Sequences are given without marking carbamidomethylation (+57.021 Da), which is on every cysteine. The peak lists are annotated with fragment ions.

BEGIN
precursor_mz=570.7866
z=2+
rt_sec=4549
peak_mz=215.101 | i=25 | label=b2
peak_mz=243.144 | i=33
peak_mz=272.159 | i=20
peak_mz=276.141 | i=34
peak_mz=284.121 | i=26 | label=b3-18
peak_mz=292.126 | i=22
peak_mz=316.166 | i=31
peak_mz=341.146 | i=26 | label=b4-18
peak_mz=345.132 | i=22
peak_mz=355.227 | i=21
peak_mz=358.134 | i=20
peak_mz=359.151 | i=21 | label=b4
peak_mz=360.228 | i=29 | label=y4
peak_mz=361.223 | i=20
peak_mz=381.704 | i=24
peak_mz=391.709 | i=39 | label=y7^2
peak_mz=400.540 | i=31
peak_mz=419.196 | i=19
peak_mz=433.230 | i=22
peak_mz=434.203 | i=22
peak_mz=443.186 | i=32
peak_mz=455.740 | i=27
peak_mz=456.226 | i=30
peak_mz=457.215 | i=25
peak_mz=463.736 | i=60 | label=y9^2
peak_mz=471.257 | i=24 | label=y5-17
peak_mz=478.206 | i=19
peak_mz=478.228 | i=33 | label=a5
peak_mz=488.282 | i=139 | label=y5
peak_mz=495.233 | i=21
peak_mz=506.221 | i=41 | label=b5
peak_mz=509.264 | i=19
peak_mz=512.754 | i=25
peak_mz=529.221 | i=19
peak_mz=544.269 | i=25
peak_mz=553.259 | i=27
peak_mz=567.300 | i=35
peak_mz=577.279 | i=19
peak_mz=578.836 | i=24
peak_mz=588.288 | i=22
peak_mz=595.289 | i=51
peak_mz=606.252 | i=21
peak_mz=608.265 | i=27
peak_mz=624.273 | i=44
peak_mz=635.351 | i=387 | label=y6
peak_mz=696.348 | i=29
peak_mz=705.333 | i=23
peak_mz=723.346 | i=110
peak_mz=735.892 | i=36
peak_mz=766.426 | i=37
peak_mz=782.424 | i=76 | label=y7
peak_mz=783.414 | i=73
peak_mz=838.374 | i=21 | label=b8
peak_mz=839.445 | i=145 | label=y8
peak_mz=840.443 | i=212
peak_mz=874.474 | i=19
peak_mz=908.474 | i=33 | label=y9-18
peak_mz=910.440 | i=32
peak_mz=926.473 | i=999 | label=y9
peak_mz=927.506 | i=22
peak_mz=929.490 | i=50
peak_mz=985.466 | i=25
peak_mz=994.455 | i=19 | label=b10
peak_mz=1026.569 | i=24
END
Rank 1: DVSGFFQGVGK
Posterior probability: 0.99
Modifications: none; Calculated monoisotopic mass: 1139.5611 Da; Source protein: TonB-linked outer membrane protein, SusC/RagA family (SAMN05444388_102376, A0A1M5J463); Protein positions: 941-951; Observed mass: 1139.559 Da; Specificity: one end was not made by the enzyme

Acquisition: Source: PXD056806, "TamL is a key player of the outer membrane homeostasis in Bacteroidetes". Derived from Flavobacterium johnsoniae. Experimental condition: medium: CYE medium. Digestion was done with trypsin. MS/MS acquired on timsTOF Pro.